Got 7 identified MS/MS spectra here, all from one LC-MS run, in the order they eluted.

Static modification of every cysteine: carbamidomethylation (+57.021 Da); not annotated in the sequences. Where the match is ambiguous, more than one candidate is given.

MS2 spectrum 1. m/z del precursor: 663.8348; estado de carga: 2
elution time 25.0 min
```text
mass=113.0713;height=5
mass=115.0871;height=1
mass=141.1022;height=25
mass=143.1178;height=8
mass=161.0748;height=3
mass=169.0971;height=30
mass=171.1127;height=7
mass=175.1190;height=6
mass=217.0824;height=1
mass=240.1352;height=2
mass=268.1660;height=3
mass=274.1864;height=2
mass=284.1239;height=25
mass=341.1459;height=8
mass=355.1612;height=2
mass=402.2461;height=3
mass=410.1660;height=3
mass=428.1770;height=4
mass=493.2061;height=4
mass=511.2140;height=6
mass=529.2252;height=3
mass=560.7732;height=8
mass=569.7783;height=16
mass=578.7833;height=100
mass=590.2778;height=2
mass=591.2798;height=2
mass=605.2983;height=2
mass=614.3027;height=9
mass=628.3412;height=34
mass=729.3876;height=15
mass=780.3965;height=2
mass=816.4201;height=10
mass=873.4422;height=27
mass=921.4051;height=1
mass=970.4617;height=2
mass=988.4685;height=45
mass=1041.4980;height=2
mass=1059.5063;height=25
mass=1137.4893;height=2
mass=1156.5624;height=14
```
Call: VAPADGSTPEQVR
Conf.: almost certain, 99%
Modified residues: none
Molecular formula: C55H91N17O21
Backbone bonds with an ion: 11 of 12
Peak annotations:
```text
mass=113.0713;height=5 unassigned
mass=115.0871;height=1 unassigned
mass=141.1022;height=25 internal-AP-CO
mass=143.1178;height=8 a2
mass=161.0748;height=3 unassigned
mass=169.0971;height=30 internal-AP
mass=171.1127;height=7 b2
mass=175.1190;height=6 y1
mass=217.0824;height=1 unassigned
mass=240.1352;height=2 internal-APA
mass=268.1660;height=3 b3
mass=274.1864;height=2 y2
mass=284.1239;height=25 internal-PAD
mass=341.1459;height=8 internal-PADG
mass=355.1612;height=2 internal-PEQ
mass=402.2461;height=3 y3
mass=410.1660;height=3 unassigned
mass=428.1770;height=4 internal-PADGS
mass=493.2061;height=4 unassigned
mass=511.2140;height=6 unassigned
mass=529.2252;height=3 internal-PADGST
mass=560.7732;height=8 unassigned
mass=569.7783;height=16 y11-H2O 2+
mass=578.7833;height=100 y11 2+
mass=590.2778;height=2 unassigned
mass=591.2798;height=2 unassigned
mass=605.2983;height=2 y12-H2O 2+
mass=614.3027;height=9 y12 2+
mass=628.3412;height=34 y5
mass=729.3876;height=15 y6
mass=780.3965;height=2 unassigned
mass=816.4201;height=10 y7
mass=873.4422;height=27 y8
mass=921.4051;height=1 unassigned
mass=970.4617;height=2 y9-H2O
mass=988.4685;height=45 y9
mass=1041.4980;height=2 y10-H2O
mass=1059.5063;height=25 y10
mass=1137.4893;height=2 unassigned
mass=1156.5624;height=14 y11
```

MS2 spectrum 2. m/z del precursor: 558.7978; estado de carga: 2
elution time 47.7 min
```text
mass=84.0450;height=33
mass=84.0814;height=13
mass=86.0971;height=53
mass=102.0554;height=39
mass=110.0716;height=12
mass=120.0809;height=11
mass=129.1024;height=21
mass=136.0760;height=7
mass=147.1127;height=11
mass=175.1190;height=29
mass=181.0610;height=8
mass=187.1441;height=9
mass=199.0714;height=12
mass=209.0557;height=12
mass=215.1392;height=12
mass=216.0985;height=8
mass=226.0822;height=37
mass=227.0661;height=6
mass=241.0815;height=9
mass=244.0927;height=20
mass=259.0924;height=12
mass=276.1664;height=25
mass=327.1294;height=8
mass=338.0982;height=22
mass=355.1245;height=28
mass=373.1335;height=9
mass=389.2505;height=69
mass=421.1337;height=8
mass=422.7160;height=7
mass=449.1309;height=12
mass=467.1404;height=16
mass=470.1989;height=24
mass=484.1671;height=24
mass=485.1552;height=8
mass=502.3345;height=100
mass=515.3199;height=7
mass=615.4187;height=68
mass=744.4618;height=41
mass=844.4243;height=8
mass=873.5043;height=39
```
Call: ENEEIILTR
Conf.: almost certain, 99%
Modified residues: none
Molecular formula: C47H81N13O18
Backbone bonds with an ion: 7 of 8
Peak annotations:
```text
mass=84.0450;height=33 imm. E-H2O
mass=84.0814;height=13 unassigned
mass=86.0971;height=53 imm. L/I
mass=102.0554;height=39 a1
mass=110.0716;height=12 unassigned
mass=120.0809;height=11 unassigned
mass=129.1024;height=21 unassigned
mass=136.0760;height=7 unassigned
mass=147.1127;height=11 unassigned
mass=175.1190;height=29 y1
mass=181.0610;height=8 unassigned
mass=187.1441;height=9 internal-LT-CO
mass=199.0714;height=12 unassigned
mass=209.0557;height=12 unassigned
mass=215.1392;height=12 internal-LT
mass=216.0985;height=8 a2
mass=226.0822;height=37 b2-H2O
mass=227.0661;height=6 b2-NH3
mass=241.0815;height=9 internal-EE-H2O
mass=244.0927;height=20 b2
mass=259.0924;height=12 internal-EE
mass=276.1664;height=25 y2
mass=327.1294;height=8 unassigned
mass=338.0982;height=22 unassigned
mass=355.1245;height=28 b3-H2O
mass=373.1335;height=9 b3
mass=389.2505;height=69 y3
mass=421.1337;height=8 unassigned
mass=422.7160;height=7 unassigned
mass=449.1309;height=12 unassigned
mass=467.1404;height=16 unassigned
mass=470.1989;height=24 unassigned
mass=484.1671;height=24 b4-H2O
mass=485.1552;height=8 b4-NH3
mass=502.3345;height=100 y4
mass=515.3199;height=7 unassigned
mass=615.4187;height=68 y5
mass=744.4618;height=41 y6
mass=844.4243;height=8 unassigned
mass=873.5043;height=39 y7
```

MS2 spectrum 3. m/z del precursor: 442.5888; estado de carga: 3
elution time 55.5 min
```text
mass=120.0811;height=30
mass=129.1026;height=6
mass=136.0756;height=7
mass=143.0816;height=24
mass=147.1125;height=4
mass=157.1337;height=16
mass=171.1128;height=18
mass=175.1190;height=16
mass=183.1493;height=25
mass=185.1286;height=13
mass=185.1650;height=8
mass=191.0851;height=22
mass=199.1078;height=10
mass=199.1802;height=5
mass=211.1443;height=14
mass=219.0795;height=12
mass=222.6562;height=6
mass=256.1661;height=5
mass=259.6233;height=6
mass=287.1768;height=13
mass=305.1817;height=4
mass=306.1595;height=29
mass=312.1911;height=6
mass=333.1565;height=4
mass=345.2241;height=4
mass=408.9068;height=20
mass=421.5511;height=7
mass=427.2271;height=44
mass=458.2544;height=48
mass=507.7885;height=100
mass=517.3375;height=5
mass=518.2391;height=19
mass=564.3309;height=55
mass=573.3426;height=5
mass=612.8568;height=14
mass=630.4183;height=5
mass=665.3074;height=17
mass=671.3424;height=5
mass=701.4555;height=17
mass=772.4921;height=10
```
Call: TPIVGAVDELRR
Conf.: almost certain, 99%
Modified residues: none
Molecular formula: C57H100N18O18
Backbone bonds with an ion: 7 of 11
Peak annotations:
```text
mass=120.0811;height=30 unassigned
mass=129.1026;height=6 unassigned
mass=136.0756;height=7 unassigned
mass=143.0816;height=24 unassigned
mass=147.1125;height=4 unassigned
mass=157.1337;height=16 unassigned
mass=171.1128;height=18 a2
mass=175.1190;height=16 y1
mass=183.1493;height=25 internal-PI-CO
mass=185.1286;height=13 unassigned
mass=185.1650;height=8 unassigned
mass=191.0851;height=22 unassigned
mass=199.1078;height=10 b2
mass=199.1802;height=5 unassigned
mass=211.1443;height=14 internal-PI
mass=219.0795;height=12 unassigned
mass=222.6562;height=6 y3 2+
mass=256.1661;height=5 unassigned
mass=259.6233;height=6 unassigned
mass=287.1768;height=13 y4 2+
mass=305.1817;height=4 unassigned
mass=306.1595;height=29 unassigned
mass=312.1911;height=6 b3
mass=333.1565;height=4 unassigned
mass=345.2241;height=4 unassigned
mass=408.9068;height=20 y11 3+
mass=421.5511;height=7 unassigned
mass=427.2271;height=44 unassigned
mass=458.2544;height=48 y8 2+
mass=507.7885;height=100 y9 2+
mass=517.3375;height=5 unassigned
mass=518.2391;height=19 unassigned
mass=564.3309;height=55 y10 2+
mass=573.3426;height=5 y4
mass=612.8568;height=14 y11 2+
mass=630.4183;height=5 unassigned
mass=665.3074;height=17 unassigned
mass=671.3424;height=5 y5-NH3
mass=701.4555;height=17 unassigned
mass=772.4921;height=10 unassigned
```

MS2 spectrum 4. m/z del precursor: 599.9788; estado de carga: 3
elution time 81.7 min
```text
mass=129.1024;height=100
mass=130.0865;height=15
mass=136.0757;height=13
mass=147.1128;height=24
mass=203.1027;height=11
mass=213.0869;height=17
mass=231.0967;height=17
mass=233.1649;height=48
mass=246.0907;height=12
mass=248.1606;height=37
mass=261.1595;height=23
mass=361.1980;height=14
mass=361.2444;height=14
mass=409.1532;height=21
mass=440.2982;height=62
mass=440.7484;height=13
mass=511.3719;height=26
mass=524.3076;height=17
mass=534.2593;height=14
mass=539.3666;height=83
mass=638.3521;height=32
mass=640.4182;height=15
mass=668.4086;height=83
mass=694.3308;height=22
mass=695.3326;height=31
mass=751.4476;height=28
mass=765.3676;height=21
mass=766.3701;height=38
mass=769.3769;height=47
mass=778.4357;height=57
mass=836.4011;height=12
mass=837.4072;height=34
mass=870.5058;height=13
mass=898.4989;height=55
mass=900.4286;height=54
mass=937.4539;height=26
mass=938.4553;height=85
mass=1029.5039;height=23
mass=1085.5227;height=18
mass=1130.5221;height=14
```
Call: RLVAVETEMMNYITK
Conf.: almost certain, 99%
Modified residues: none
Molecular formula: C78H132N20O24S2
Backbone bonds with an ion: 9 of 14
Peak annotations:
```text
mass=129.1024;height=100 y1-H2O
mass=130.0865;height=15 y1-NH3
mass=136.0757;height=13 imm. Y
mass=147.1128;height=24 y1
mass=203.1027;height=11 internal-ET-CO
mass=213.0869;height=17 internal-ET-H2O
mass=231.0967;height=17 internal-ET
mass=233.1649;height=48 unassigned
mass=246.0907;height=12 internal-MN
mass=248.1606;height=37 y2
mass=261.1595;height=23 unassigned
mass=361.1980;height=14 unassigned
mass=361.2444;height=14 y3
mass=409.1532;height=21 internal-MNY
mass=440.2982;height=62 b4
mass=440.7484;height=13 b8-H2O 2+
mass=511.3719;height=26 a5
mass=524.3076;height=17 y4
mass=534.2593;height=14 unassigned
mass=539.3666;height=83 b5
mass=638.3521;height=32 y5
mass=640.4182;height=15 a6
mass=668.4086;height=83 b6
mass=694.3308;height=22 unassigned
mass=695.3326;height=31 unassigned
mass=751.4476;height=28 b7-H2O
mass=765.3676;height=21 unassigned
mass=766.3701;height=38 unassigned
mass=769.3769;height=47 unassigned
mass=778.4357;height=57 unassigned
mass=836.4011;height=12 unassigned
mass=837.4072;height=34 unassigned
mass=870.5058;height=13 a8
mass=898.4989;height=55 b8
mass=900.4286;height=54 y7
mass=937.4539;height=26 unassigned
mass=938.4553;height=85 unassigned
mass=1029.5039;height=23 unassigned
mass=1085.5227;height=18 unassigned
mass=1130.5221;height=14 y9
```
Another precursor seems to contribute: IFTAAGFEWR/2 at m/z 599.31, with 261.1595 = b2, 361.1980 = y2, 694.3308 = y5, 765.3676 = y6, 836.4011 = y7, 937.4539 = y8

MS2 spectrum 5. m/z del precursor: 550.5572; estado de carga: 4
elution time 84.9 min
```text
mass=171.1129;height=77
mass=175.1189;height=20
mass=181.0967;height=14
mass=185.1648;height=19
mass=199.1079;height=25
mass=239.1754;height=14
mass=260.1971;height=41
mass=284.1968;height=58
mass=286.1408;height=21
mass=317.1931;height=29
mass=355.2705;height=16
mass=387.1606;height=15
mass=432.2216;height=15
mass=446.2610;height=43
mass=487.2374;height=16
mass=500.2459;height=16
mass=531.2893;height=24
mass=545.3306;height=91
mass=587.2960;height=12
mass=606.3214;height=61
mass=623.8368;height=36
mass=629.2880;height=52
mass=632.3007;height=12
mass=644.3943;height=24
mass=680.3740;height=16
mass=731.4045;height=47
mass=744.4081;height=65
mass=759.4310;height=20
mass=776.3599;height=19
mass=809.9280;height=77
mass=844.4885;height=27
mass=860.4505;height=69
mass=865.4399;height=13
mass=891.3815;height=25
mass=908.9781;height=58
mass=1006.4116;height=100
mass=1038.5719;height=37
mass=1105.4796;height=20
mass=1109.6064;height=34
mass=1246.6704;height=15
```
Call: IGLVPTMGALHAGHLSLVDAAR
Conf.: almost certain, 99%
Modified residues: none
Molecular formula: C97H163N29O27S
Backbone bonds with an ion: 16 of 21
Peak annotations:
```text
mass=171.1129;height=77 b2
mass=175.1189;height=20 y1
mass=181.0967;height=14 internal-PT-H2O
mass=185.1648;height=19 unassigned
mass=199.1079;height=25 internal-PT
mass=239.1754;height=14 unassigned
mass=260.1971;height=41 unassigned
mass=284.1968;height=58 b3
mass=286.1408;height=21 internal-VDA
mass=317.1931;height=29 y3
mass=355.2705;height=16 unassigned
mass=387.1606;height=15 unassigned
mass=432.2216;height=15 y4
mass=446.2610;height=43 unassigned
mass=487.2374;height=16 unassigned
mass=500.2459;height=16 unassigned
mass=531.2893;height=24 y5
mass=545.3306;height=91 unassigned
mass=587.2960;height=12 unassigned
mass=606.3214;height=61 y18 3+
mass=623.8368;height=36 y12 2+
mass=629.2880;height=52 unassigned
mass=632.3007;height=12 unassigned
mass=644.3943;height=24 unassigned
mass=680.3740;height=16 y13 2+
mass=731.4045;height=47 y7
mass=744.4081;height=65 y15 2+
mass=759.4310;height=20 unassigned
mass=776.3599;height=19 unassigned
mass=809.9280;height=77 y16 2+
mass=844.4885;height=27 y8
mass=860.4505;height=69 y17 2+
mass=865.4399;height=13 unassigned
mass=891.3815;height=25 unassigned
mass=908.9781;height=58 y18 2+
mass=1006.4116;height=100 unassigned
mass=1038.5719;height=37 y10
mass=1105.4796;height=20 unassigned
mass=1109.6064;height=34 y11
mass=1246.6704;height=15 y12
```

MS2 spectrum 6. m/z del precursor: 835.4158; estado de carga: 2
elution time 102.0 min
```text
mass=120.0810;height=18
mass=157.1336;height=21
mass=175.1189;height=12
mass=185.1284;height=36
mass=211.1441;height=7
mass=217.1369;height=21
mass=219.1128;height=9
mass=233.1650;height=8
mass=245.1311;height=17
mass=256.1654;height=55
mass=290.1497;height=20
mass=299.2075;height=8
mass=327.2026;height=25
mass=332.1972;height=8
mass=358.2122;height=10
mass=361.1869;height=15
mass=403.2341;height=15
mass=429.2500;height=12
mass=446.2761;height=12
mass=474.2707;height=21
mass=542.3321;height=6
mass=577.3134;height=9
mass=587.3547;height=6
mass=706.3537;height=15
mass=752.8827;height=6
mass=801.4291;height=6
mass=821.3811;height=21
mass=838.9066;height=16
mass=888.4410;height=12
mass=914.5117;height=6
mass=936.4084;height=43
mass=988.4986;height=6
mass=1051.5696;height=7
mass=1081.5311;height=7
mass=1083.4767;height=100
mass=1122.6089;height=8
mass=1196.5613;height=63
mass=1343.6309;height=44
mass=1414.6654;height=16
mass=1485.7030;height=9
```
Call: ALAAFLFDDETAMVR
Conf.: almost certain, 99%
Modified residues: none
Molecular formula: C75H116N18O23S
Backbone bonds with an ion: 10 of 14
Peak annotations:
```text
mass=120.0810;height=18 imm. F
mass=157.1336;height=21 a2
mass=175.1189;height=12 y1
mass=185.1284;height=36 b2
mass=211.1441;height=7 unassigned
mass=217.1369;height=21 unassigned
mass=219.1128;height=9 internal-AF
mass=233.1650;height=8 unassigned
mass=245.1311;height=17 unassigned
mass=256.1654;height=55 b3
mass=290.1497;height=20 internal-AAF
mass=299.2075;height=8 a4
mass=327.2026;height=25 b4
mass=332.1972;height=8 internal-AFL
mass=358.2122;height=10 unassigned
mass=361.1869;height=15 unassigned
mass=403.2341;height=15 internal-LAAF
mass=429.2500;height=12 unassigned
mass=446.2761;height=12 a5
mass=474.2707;height=21 b5
mass=542.3321;height=6 unassigned
mass=577.3134;height=9 y5
mass=587.3547;height=6 b6
mass=706.3537;height=15 y6
mass=752.8827;height=6 unassigned
mass=801.4291;height=6 unassigned
mass=821.3811;height=21 y7
mass=838.9066;height=16 unassigned
mass=888.4410;height=12 unassigned
mass=914.5117;height=6 unassigned
mass=936.4084;height=43 y8
mass=988.4986;height=6 unassigned
mass=1051.5696;height=7 unassigned
mass=1081.5311;height=7 unassigned
mass=1083.4767;height=100 y9
mass=1122.6089;height=8 unassigned
mass=1196.5613;height=63 y10
mass=1343.6309;height=44 y11
mass=1414.6654;height=16 y12
mass=1485.7030;height=9 y13
```

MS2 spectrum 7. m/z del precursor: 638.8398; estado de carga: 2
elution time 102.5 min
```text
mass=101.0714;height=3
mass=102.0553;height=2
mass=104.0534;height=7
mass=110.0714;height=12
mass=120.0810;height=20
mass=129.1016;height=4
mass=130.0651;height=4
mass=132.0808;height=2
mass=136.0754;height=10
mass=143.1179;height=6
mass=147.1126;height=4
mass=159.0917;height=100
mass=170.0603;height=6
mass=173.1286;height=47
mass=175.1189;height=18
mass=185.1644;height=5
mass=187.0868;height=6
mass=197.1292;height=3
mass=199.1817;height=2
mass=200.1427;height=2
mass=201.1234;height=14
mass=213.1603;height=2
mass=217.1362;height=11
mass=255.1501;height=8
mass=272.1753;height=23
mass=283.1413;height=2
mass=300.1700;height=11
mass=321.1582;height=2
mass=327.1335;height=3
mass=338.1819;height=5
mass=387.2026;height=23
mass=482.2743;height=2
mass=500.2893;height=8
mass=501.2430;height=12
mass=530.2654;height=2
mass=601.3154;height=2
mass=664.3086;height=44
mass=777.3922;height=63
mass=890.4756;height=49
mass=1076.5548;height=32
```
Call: SLWLLYYYR
Conf.: almost certain, 99%
Modified residues: none
Molecular formula: C65H89N13O14
Backbone bonds with an ion: 7 of 8
Peak annotations:
```text
mass=101.0714;height=3 unassigned
mass=102.0553;height=2 unassigned
mass=104.0534;height=7 unassigned
mass=110.0714;height=12 unassigned
mass=120.0810;height=20 unassigned
mass=129.1016;height=4 unassigned
mass=130.0651;height=4 unassigned
mass=132.0808;height=2 unassigned
mass=136.0754;height=10 imm. Y
mass=143.1179;height=6 unassigned
mass=147.1126;height=4 unassigned
mass=159.0917;height=100 imm. W
mass=170.0603;height=6 unassigned
mass=173.1286;height=47 a2
mass=175.1189;height=18 y1
mass=185.1644;height=5 unassigned
mass=187.0868;height=6 unassigned
mass=197.1292;height=3 unassigned
mass=199.1817;height=2 unassigned
mass=200.1427;height=2 unassigned
mass=201.1234;height=14 b2
mass=213.1603;height=2 unassigned
mass=217.1362;height=11 unassigned
mass=255.1501;height=8 unassigned
mass=272.1753;height=23 internal-LW-CO
mass=283.1413;height=2 unassigned
mass=300.1700;height=11 internal-LW
mass=321.1582;height=2 y2-NH3
mass=327.1335;height=3 internal-YY
mass=338.1819;height=5 y2
mass=387.2026;height=23 b3
mass=482.2743;height=2 b4-H2O
mass=500.2893;height=8 b4
mass=501.2430;height=12 y3
mass=530.2654;height=2 y7-NH3 2+
mass=601.3154;height=2 unassigned
mass=664.3086;height=44 y4
mass=777.3922;height=63 y5
mass=890.4756;height=49 y6
mass=1076.5548;height=32 y7
```

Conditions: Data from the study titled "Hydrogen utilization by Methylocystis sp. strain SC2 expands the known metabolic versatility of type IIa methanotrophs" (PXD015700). Sample source (organism): Methylocystis hydrogenophila. The sample: strain: SC2; material: cells. Peptides were generated by digestion with trypsin. Spectra were acquired on Q Exactive.